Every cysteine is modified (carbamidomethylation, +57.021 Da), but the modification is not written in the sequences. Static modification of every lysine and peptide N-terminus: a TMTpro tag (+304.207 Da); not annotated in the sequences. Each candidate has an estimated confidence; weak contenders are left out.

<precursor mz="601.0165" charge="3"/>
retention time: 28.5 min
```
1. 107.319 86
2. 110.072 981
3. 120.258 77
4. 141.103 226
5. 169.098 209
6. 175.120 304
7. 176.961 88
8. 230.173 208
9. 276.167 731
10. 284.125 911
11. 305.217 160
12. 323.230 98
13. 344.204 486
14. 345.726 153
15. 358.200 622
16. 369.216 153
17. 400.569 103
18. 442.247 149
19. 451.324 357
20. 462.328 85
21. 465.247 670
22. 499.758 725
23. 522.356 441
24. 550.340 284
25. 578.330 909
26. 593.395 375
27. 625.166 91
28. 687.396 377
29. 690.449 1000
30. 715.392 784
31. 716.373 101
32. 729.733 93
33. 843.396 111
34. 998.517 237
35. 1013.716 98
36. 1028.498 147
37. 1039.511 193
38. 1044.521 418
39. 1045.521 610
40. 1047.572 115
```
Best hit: CIHPADIPAAK (very strong)
Mass error: +3.5 ppm
Explained intensity: 69%
Bond coverage: 9 of 10
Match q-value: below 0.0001
Protein: Threonine synthase-like 1 (Thnsl1, Q8BH55)
Organism: Mus musculus
Neutral mass: 1800.028 Da
Order not fixed by the main ion series: P4-A5
Ion assignments: immonium H at 110.07; internal PA-CO at 141.10; internal PA at 169.10; internal PAD at 284.13; intact tag at 305.22; y4²⁺ at 345.73; b3²⁺ at 358.20; b5²⁺ at 442.25; y1 at 451.32; b1 at 465.25; b6²⁺ at 499.76; y2 at 522.36; a2 at 550.34; b2 at 578.33; y3 at 593.40; a3 at 687.40; y4 at 690.45; b3 at 715.39; b6 at 998.52

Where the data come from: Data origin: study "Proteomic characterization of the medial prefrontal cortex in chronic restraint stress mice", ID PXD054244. Sample: Mus musculus. The sample: material: medial prefrontal cortex. Digestion of the proteins employed trypsin. The spectra were recorded on Orbitrap Fusion Lumos.